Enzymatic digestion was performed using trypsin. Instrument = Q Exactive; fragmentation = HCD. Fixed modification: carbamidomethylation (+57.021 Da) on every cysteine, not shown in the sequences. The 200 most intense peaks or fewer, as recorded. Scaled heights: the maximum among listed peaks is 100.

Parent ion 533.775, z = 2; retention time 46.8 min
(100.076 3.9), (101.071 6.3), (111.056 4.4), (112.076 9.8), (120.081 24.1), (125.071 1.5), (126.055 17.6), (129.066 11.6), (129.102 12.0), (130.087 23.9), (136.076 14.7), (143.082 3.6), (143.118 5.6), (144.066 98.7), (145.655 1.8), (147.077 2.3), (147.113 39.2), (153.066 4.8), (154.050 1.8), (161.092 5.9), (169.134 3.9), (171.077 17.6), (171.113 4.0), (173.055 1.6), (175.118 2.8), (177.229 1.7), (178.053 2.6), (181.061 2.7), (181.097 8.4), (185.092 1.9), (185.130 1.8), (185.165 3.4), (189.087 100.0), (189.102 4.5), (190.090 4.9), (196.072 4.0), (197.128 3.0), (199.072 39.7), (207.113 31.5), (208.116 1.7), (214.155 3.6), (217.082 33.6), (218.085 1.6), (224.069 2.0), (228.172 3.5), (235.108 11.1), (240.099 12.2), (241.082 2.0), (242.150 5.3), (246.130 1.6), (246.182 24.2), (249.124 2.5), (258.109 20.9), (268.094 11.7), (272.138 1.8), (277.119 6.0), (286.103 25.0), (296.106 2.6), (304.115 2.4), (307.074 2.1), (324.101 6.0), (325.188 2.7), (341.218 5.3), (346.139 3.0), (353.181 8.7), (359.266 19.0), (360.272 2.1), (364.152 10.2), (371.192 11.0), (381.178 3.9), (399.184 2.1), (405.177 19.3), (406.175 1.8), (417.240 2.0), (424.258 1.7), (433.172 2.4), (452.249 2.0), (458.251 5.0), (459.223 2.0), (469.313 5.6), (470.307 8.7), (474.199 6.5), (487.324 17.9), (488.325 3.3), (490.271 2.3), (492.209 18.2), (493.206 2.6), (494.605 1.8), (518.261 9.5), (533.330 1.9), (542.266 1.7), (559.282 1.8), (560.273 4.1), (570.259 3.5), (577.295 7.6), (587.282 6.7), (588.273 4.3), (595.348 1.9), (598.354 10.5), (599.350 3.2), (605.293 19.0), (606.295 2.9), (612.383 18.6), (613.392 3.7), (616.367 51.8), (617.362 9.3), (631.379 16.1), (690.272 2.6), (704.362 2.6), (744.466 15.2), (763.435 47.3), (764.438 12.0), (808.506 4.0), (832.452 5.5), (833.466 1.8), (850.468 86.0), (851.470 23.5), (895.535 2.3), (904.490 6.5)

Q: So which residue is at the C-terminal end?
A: That is lysine (K).

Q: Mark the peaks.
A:
y1+ +K	147.113
y2+ +V	246.182
y3+ +L	359.266
y4+ +Q	487.324
y5+ +E	616.367
y6+ +F	763.435
y7+ +S	850.468
b2+ +DT	217.082
b3+ +S	304.115
y1-H2O+	129.102
y1-NH3+	130.087
y2-H2O+	228.172
y4-H2O+	469.313
y5-H2O+	598.354
y7-H2O+	832.452
b2-H2O+	199.072
b3-H2O+	286.103
b4-H2O+	433.172
b6-H2O+	690.272
a2+	189.087
int SF-CO	207.113
int QL-CO	214.155
int SF	235.108
int EQ-H2O	240.099
int QL	242.150
int FE-CO	249.124
int EQ	258.109
int FE	277.119
int QLV	341.218
int SFE-H2O	346.139
int EQL-H2O	353.181
int SFE	364.152
int EQL	371.192
int FEQ	405.177
int SFEQ	492.209
int FEQL	518.261
immonium Q	101.071
immonium F	120.081
a2+ M+1	190.090
int SF-CO M+1	208.116
b2+ M+1	218.085
y3+ M+1	360.272
y4+ M+1	488.325
y6+ M+1	764.438
y7+ M+1	851.470

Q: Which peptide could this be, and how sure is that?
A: DTSFEQLVK - 0.99

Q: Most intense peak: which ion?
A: Identity of m/z 189.087: a2+ - the first 2 residues (DT), charge 1+, minus CO.

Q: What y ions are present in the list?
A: y1, y2, y3, y4, y5, y6 and y7.

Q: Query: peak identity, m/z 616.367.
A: The peak at m/z 616.367 is assigned to y5+, which represents the last 5 residues (EQLVK), charge 1+.

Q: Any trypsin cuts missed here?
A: Zero.